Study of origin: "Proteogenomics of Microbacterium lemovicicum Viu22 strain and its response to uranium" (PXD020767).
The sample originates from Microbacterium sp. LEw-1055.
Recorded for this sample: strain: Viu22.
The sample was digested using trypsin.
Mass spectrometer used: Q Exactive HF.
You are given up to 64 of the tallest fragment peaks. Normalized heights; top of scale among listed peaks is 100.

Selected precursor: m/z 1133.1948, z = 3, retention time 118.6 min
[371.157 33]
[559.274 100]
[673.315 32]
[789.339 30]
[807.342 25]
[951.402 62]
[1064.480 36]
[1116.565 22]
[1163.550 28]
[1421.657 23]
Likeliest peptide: TPASDFTSPVIDGWSDSLTGAEVLDYNPDEAK
ID confidence: low, 60%
Other contenders: other (low, 40%)
Ions assigned: {"371.157": "int PASD", "559.274": "y(5)", "673.315": "y(6)", "789.339": "b(8)-18", "807.342": "b(8)", "951.402": "y(8)", "1064.480": "y(9)", "1116.565": "b(11)", "1163.550": "y(10)"}